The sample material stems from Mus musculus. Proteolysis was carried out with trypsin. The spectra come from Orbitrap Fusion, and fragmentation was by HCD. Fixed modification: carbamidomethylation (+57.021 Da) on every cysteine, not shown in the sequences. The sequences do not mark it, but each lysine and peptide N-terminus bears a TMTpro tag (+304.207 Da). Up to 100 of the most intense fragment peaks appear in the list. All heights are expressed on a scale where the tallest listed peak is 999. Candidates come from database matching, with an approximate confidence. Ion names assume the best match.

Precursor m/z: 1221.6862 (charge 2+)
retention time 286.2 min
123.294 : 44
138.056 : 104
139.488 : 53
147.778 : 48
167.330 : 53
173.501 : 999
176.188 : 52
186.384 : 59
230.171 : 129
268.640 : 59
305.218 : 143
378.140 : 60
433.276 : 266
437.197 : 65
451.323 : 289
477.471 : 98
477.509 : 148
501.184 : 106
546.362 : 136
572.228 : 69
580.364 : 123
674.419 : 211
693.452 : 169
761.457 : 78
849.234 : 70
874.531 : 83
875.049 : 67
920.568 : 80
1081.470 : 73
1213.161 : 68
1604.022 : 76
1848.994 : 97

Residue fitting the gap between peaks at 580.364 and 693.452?
The gap comes to 113.088. The residue that fits is leucine or isoleucine (L/I), residue mass 113.084.

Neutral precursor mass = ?
2441.358 Da, which is the difference m/z − 1.00728 multiplied by 2.

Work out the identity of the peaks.
451.323 y1; 580.364 y2; 693.452 y3; 920.568 y5; 433.276 b1; 546.362 b2; 674.419 b3; 761.457 b4; 874.531 b5; 305.218 cleaved tag

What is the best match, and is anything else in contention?
QIQSLCFQVNNLLEK
Assignment confidence: 0.99
Next best: none

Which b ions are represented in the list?
b1, b2, b3, b4 and b5.

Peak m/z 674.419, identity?
m/z 674.419 is assigned as b3, that is, the first 3 residues (QIQ), charge 1+.